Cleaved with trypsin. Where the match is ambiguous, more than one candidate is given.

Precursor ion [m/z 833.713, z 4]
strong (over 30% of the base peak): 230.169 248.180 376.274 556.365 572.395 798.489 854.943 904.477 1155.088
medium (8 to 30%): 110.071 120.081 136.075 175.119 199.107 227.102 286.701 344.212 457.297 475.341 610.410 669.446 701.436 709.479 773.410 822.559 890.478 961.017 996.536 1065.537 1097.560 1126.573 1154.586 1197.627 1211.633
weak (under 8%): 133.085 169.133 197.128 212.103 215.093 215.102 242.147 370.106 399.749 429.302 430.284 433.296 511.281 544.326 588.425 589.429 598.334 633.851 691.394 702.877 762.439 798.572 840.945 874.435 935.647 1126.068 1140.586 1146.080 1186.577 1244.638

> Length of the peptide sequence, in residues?
Its length is 27 residues.

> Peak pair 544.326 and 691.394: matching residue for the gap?
The gap equals 147.068 and corresponds to phenylalanine (F), which has a residue mass of 147.068.

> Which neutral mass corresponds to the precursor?
3330.823 Da [(m/z − 1.00728) × 4].

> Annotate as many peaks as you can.
376.274 [y1 +K[TMT6plex]]; 475.341 [y2 +V]; 572.395 [y3 +P]; 286.701 [y3^2+]; 701.436 [y4 +E]; 798.489 [y5 +P]; 399.749 [y5^2+]; 430.284 [b2 +[TMT6plex]-SL]; 544.326 [b3 +N]; 691.394 [b4 +F]; 1065.537 [b8]; 773.410 [b12^2+]; 854.943 [b13^2+ +Y]; 904.477 [b14^2+ +V]; 961.017 [b15^2+ +I]; 996.536 [b16^2+ +A]; 1097.560 [b18^2+ +SD]; 1126.068 [b19^2+ +G]; 1154.586 [b20^2+ +G]; 1146.080 [b20-17^2+]; 169.133 [internal PV-28]; 197.128 [internal PV]; 199.107 [internal PE-28]; 227.102 [internal PE]; 120.081 [F immonium]; 136.075 [Y immonium]; 230.169 [tag ion]; 1126.573 [b19^2+ isotope]; 1155.088 [b20^2+ isotope]

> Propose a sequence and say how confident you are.
[TMT6plex]-SLNFATSDNRPLYVIASDGGLLPEPVK[TMT6plex], 0.99

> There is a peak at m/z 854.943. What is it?
It is b13^2+ at m/z 854.943: the first 13 residues (SLNFATSDNRPLY), charge 2+.

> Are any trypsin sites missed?
It has none.

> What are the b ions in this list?
b2, b3, b4, b8, b12, b13, b14, b15, b16, b18, b19 and b20.

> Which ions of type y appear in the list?
y1, y2, y3, y4 and y5.